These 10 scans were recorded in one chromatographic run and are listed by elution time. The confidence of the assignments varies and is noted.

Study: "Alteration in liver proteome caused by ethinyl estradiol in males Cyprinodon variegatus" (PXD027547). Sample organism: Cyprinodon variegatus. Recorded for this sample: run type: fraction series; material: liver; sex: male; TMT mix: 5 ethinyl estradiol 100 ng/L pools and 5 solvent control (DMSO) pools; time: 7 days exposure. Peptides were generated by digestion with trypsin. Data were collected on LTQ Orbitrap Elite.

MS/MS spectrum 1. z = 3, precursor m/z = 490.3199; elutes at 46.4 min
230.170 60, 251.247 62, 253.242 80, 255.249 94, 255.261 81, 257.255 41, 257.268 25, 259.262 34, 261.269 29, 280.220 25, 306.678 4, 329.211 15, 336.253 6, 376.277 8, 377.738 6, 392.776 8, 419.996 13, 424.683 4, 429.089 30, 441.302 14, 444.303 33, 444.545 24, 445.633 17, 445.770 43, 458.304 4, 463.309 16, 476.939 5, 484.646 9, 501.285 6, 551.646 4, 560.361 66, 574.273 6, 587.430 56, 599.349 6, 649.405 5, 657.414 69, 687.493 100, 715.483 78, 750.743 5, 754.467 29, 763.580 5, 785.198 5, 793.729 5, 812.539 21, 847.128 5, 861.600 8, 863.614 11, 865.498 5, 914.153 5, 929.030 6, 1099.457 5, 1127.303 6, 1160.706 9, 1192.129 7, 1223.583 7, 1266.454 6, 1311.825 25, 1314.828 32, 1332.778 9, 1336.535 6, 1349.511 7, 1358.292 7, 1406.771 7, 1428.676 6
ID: (+229.16)-K(+229.16)QPPPSK(+229.16) (99%)
Modifications: a TMT 6/10/11-plex tag on the N-terminus, a TMT 6/10/11-plex tag on K1 and a TMT 6/10/11-plex tag on K7
Calculated mass: 1467.9382 Da
Intensity explained: 38%
Observed mass: 1467.938 Da
Peak assignments: whole tag (230.170); y(4)(2+) (329.211); y(1) (376.277); y(5)(2+) (377.738); y(2) (463.309); prec-NH3(3+) (484.646); y(3) (560.361); b(1) (587.430); y(4) (657.414); a(2) (687.493); b(2) (715.483); y(5) (754.467); b(3) (812.539); y(6)-NH3 (865.498)

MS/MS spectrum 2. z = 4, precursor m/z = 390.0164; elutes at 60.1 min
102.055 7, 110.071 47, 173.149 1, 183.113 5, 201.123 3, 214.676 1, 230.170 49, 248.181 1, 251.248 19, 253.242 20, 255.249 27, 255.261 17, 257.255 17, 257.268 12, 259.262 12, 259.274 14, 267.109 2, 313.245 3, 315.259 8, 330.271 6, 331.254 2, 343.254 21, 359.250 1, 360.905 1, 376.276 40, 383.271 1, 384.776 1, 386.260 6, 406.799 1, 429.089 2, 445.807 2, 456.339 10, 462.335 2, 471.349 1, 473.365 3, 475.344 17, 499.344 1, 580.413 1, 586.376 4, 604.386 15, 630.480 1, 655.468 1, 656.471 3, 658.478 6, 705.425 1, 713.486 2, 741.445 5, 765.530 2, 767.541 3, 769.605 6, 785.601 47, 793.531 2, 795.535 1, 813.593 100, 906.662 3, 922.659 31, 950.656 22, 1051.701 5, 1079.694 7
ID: (+229.16)-IIK(+229.16)HEVK(+229.16) selected as M+3 (99%)
Modifications: a TMT 6/10/11-plex tag on the N-terminus, a TMT 6/10/11-plex tag on K3 and a TMT 6/10/11-plex tag on K7
Calculated mass: 1553.0273 Da
Intensity explained: 67%
Organism: Cyprinodon variegatus
Observed mass: 1556.036 Da (M+3 peak)
Peak assignments: imm. E (102.055); imm. H (110.071); whole tag (230.170); HE internal (267.109); a(1) (315.259); b(1) (343.254); y(1)-NH3 (359.250); y(1) (376.276); b(2) (456.339); IK(+229.16) internal (471.349); y(2) (475.344); y(3)-H2O (586.376); y(3) (604.386); y(4) (741.445); a(3) (785.601); b(3) (813.593); a(4) (922.659); b(4) (950.656); a(5) (1051.701); b(5) (1079.694)

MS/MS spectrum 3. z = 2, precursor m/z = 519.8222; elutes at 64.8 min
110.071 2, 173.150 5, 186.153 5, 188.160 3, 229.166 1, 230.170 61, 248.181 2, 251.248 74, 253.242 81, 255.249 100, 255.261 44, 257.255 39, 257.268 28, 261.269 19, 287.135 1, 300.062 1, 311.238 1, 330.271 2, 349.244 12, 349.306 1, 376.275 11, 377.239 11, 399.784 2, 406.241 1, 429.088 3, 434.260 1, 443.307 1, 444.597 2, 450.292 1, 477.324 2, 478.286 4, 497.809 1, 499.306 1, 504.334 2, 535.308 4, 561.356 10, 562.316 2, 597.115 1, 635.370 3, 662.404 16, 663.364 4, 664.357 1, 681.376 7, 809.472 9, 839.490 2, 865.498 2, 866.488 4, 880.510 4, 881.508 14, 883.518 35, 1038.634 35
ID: not identified
Observed mass: 1037.630 Da

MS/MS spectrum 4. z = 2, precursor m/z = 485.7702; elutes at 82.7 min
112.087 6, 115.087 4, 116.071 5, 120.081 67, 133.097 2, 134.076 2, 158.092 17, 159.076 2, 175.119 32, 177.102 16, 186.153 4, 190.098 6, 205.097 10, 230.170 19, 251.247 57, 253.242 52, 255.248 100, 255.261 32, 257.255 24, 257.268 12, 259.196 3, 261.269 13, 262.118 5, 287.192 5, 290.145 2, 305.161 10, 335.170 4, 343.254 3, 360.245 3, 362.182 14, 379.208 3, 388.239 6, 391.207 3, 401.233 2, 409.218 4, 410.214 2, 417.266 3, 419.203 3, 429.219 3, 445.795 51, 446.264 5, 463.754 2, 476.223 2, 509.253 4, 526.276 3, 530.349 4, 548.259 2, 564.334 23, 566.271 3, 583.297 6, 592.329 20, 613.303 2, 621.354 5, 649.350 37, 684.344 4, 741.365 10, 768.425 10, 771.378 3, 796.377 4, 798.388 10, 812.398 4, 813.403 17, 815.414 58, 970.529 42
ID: (+229.16)-GTGFGFR (99%)
Modifications: a TMT 6/10/11-plex tag on the N-terminus
Calculated mass: 969.5235 Da
Intensity explained: 38%
Organism: Cyprinodon variegatus
Observed mass: 969.526 Da
Peak assignments: imm. R-NH3 (112.087); imm. F (120.081); y(1)-NH3 (158.092); y(1) (175.119); whole tag (230.170); a(1) (259.196); GFG internal (262.118); b(1) (287.192); y(2)-NH3 (305.161); a(2) (360.245); y(3)-NH3 (362.182); y(3) (379.208); b(2) (388.239); a(3) (417.266); y(4)-NH3 (509.253); y(4) (526.276); a(4) (564.334); y(5)-NH3 (566.271); y(5) (583.297); b(4) (592.329); a(5) (621.354); b(5) (649.350); y(6) (684.344); prec (970.529)

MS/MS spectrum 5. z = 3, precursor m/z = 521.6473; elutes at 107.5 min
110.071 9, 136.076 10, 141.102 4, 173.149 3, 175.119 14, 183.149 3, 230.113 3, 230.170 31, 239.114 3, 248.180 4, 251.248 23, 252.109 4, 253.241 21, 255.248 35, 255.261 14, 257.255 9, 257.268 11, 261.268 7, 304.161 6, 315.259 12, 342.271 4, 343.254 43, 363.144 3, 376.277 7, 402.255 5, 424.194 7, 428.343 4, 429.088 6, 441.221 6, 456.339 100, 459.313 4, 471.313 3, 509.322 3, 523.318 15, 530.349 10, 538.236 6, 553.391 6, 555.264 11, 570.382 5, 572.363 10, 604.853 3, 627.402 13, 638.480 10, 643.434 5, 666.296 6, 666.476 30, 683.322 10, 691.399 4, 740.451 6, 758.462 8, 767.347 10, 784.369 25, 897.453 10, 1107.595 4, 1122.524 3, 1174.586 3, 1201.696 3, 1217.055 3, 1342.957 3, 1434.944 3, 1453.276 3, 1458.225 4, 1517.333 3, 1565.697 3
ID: (+229.16)-LQTVSLPAM(+15.99)K(+229.16) selected as M+1 (90%)
Modifications: a TMT 6/10/11-plex tag on the N-terminus, oxidation on M9 and a TMT 6/10/11-plex tag on K10
Calculated mass: 1560.9315 Da
Intensity explained: 26%
Observed mass: 1561.920 Da (M+1 peak)
Peak assignments: whole tag (230.170); a(1) (315.259); b(1) (343.254); y(1) (376.277); y(2)-CH4SO (459.313); b(2) (471.313); y(2) (523.318); y(3)-CH4SO (530.349); b(3) (572.363); y(4)-CH4SO (627.402); y(4) (691.399); b(5)-H2O (740.451); b(5) (758.462); y(9)-H2O (1201.696)

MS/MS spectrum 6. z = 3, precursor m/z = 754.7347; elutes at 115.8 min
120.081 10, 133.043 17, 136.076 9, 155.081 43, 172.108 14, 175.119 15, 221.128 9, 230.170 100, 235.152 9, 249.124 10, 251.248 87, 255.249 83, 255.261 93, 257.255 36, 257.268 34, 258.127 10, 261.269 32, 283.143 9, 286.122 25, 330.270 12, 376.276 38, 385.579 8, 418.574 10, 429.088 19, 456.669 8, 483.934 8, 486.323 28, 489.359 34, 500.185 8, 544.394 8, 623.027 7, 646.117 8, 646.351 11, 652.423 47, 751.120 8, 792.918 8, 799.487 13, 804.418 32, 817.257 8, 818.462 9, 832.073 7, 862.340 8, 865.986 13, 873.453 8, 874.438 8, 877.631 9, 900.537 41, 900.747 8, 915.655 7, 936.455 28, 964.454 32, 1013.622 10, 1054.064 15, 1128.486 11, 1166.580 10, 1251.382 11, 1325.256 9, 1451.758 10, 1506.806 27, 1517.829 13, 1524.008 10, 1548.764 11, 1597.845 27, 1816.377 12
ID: K(+229.16)QC(+57.02)TGC(+57.02)PGMITFYIK(+229.16) (98%)
Modifications: a TMT 6/10/11-plex tag on K1, carbamidomethylation on C3, carbamidomethylation on C6 and a TMT 6/10/11-plex tag on K15
Calculated mass: 2261.1776 Da
Intensity explained: 38%
Organism: Cyprinodon variegatus
Observed mass: 2261.182 Da
Peak assignments: imm. F (120.081); imm. C(cam) (133.043); imm. Y (136.076); whole tag (230.170); b(2)-NH3(2+) (235.152); PGM internal (286.122); a(1) (330.270); y(1) (376.276); b(2) (486.323); y(2) (489.359); b(3) (646.351); y(3) (652.423); y(4) (799.487); b(5) (804.418); y(5) (900.537); a(6) (936.455); b(6) (964.454); y(6) (1013.622)

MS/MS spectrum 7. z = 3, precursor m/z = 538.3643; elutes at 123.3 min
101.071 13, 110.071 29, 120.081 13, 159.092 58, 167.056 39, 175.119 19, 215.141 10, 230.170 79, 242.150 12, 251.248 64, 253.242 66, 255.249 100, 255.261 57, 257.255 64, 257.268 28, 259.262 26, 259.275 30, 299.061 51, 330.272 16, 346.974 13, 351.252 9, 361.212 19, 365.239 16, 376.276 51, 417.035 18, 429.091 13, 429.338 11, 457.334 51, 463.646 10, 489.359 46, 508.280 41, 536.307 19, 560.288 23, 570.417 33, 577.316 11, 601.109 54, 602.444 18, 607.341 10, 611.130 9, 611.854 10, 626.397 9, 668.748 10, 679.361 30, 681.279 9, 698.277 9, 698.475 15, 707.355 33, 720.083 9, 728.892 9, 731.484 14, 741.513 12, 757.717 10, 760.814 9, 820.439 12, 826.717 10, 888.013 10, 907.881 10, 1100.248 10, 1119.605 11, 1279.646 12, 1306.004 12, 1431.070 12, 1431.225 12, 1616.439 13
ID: K(+229.16)VLQALELLK(+229.16) (95%)
Modifications: a TMT 6/10/11-plex tag on K1 and a TMT 6/10/11-plex tag on K10
Calculated mass: 1612.0693 Da
Intensity explained: 22%
Organism: Cyprinodon variegatus
Observed mass: 1612.071 Da
Peak assignments: imm. Q (101.071); whole tag (230.170); a(1) (330.272); y(1) (376.276); a(2) (429.338); b(2) (457.334); y(2) (489.359); b(3) (570.417); y(3) (602.444); b(4) (698.475); y(4) (731.484)

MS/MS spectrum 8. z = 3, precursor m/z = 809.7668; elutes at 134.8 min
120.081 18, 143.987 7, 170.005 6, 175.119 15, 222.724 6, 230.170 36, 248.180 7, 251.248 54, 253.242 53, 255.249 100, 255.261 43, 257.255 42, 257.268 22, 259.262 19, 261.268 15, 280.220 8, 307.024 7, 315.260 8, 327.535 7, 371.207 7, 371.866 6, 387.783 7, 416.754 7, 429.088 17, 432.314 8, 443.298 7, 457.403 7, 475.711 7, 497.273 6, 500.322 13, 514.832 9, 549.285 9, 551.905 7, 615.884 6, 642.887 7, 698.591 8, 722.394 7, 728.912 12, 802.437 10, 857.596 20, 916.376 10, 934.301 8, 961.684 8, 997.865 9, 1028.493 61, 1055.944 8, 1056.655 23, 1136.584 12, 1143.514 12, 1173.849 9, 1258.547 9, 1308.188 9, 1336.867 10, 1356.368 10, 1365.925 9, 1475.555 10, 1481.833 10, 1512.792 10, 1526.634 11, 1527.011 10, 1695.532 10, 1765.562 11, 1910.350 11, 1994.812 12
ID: (+229.16)-K(+229.16)LGQNGLDN(+0.98)GFAMFSNVR (99%)
Modifications: a TMT 6/10/11-plex tag on the N-terminus, a TMT 6/10/11-plex tag on K1 and deamidation on N9
Calculated mass: 2426.2782 Da
Intensity explained: 24%
Observed mass: 2426.279 Da
Peak assignments: imm. F (120.081); y(1) (175.119); whole tag (230.170); y(3)-NH3 (371.207); b(4)(2+) (443.298); b(5)(2+) (500.322); b(8)(2+) (642.887); b(10)(2+) (728.912); b(11)(2+) (802.437); y(9) (1028.493); b(6) (1056.655); y(10) (1143.514); y(11) (1258.547)

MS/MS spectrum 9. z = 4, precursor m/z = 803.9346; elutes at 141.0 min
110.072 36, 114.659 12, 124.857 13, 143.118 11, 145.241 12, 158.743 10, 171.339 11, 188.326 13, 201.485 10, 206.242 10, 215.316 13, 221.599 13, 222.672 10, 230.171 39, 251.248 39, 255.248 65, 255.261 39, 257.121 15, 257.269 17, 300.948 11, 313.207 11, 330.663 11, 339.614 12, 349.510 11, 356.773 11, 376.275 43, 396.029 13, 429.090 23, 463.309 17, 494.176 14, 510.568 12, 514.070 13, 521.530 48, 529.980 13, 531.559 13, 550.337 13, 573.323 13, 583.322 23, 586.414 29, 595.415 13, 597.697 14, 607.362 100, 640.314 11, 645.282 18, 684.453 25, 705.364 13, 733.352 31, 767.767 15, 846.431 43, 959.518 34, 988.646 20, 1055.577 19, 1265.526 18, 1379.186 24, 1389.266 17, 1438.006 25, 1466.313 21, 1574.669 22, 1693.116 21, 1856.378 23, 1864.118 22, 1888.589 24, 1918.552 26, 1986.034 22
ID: (+229.16)-SANAC(+57.02)LLPVC(+57.02)QLHGAAITTVEGIGSSK(+229.16) (90%)
Modifications: a TMT 6/10/11-plex tag on the N-terminus, carbamidomethylation on C5, carbamidomethylation on C10 and a TMT 6/10/11-plex tag on K27
Calculated mass: 3211.7099 Da
Intensity explained: 27%
Observed mass: 3211.709 Da
Peak assignments: imm. H (110.072); whole tag (230.171); y(1) (376.275); y(2) (463.309); y(3) (550.337); b(4) (573.323); y(4) (607.362); b(5) (733.352); b(6) (846.431); b(7) (959.518)

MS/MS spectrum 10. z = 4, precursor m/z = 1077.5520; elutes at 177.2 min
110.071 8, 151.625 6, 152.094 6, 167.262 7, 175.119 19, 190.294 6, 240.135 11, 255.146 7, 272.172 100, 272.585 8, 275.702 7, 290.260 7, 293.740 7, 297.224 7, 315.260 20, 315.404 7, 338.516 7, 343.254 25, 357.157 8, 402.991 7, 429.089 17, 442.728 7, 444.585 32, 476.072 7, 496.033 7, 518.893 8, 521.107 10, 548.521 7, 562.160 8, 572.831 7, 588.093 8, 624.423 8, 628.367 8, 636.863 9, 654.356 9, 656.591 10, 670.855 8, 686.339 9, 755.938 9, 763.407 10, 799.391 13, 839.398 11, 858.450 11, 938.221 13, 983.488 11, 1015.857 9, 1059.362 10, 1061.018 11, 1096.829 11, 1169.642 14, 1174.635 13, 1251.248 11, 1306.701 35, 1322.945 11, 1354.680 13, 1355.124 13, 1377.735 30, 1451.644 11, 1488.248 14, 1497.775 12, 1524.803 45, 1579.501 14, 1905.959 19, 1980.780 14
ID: (+229.16)-IPGMTEPTIHAFPTSLSAQC(+57.02)PVPAAGTGLVNNLFAEDPR selected as M+1 (55%)
Observed mass: 4306.179 Da (M+1 peak)
Peak assignments: imm. H (110.071); y(1) (175.119); PAA internal (240.135); y(2)-NH3 (255.146); y(2) (272.172); a(1) (315.260); b(1) (343.254); C(+57.02)PV internal (357.157); b(4) (628.367); b(6) (858.450); b(9) (1169.642); b(10) (1306.701); b(11) (1377.735); b(12) (1524.803)